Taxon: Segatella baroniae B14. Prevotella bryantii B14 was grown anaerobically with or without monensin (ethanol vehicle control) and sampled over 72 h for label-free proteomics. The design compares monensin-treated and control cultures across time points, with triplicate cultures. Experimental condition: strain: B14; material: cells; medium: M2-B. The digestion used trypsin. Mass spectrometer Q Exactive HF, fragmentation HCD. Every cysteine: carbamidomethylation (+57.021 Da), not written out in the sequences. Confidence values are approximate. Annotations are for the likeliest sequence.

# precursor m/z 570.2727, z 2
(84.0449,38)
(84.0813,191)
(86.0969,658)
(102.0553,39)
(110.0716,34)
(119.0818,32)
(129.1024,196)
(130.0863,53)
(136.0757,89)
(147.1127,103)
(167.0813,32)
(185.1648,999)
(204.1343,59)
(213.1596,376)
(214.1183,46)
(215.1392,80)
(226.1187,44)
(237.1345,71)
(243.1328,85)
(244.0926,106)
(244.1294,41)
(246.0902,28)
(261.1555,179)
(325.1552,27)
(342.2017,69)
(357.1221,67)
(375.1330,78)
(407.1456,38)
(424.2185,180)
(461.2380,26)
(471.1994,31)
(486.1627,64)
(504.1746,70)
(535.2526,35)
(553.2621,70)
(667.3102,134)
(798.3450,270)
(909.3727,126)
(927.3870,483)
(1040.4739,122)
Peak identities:
147.11,y1
261.16,y2
424.22,y3
553.26,y4
667.31,y5
798.35,y6
927.39,y7
1040.47,y8
213.16,b2
342.20,b3
129.10,y1-H2O
130.09,y1-NH3
244.13,y2-NH3
535.25,y4-H2O
909.37,y7-H2O
185.16,a2
215.14,int(LE-CO)
243.13,int(LE)
244.09,int(NE)
246.09,int(MN)
357.12,int(EMN-H2O)
375.13,int(EMN)
504.17,int(EMNE)
84.04,E-H2O immonium
84.08,K-NH3 immonium
86.10,L/I immonium
102.06,E immonium
136.08,Y immonium
Shortlist:
  VLEMNEYNK (confidence 99%)
Monoisotopic mass: 1138.5329 Da | Error: -1.8 ppm | Share of listed intensity explained: 91% | From protein: Uncharacterized protein (PBR_1689, D8DVT1) | Protein positions: 309-317 | Observed mass: 1138.531 Da